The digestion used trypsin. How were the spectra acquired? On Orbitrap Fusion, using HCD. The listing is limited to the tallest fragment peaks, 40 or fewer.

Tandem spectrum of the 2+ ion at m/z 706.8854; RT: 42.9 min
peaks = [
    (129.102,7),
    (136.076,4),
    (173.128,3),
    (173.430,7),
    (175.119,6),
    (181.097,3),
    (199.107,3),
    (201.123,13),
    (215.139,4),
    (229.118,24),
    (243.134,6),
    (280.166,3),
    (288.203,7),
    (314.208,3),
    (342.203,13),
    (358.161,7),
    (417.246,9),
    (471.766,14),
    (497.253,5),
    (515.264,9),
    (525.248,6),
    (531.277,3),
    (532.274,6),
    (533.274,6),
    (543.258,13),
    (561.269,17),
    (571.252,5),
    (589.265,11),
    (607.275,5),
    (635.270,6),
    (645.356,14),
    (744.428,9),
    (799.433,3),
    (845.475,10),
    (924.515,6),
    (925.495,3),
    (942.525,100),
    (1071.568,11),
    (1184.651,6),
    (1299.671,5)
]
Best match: IDLEPTVIDEIR
Posterior probability: 50%
Next best: LDLEPTVIDEIR 50%
Mass alone cannot separate the I and L versions.
Precursor neutral mass: 1411.756 Da
Peak identities, taking the likeliest candidate: 175.12 y1; 181.10 int. PT-18; 199.11 int. PT; 201.12 a2; 215.14 int. LE-28; 229.12 b2; 243.13 int. LE; 288.20 y2; 314.21 a3; 342.20 b3; 358.16 int. DLE; 417.25 y3; 471.77 y8^2; 532.27 y4; 645.36 y5; 744.43 y6; 845.48 y7; 924.52 y8-18; 925.50 y8-17; 942.53 y8; 1071.57 y9; 1184.65 y10; 1299.67 y11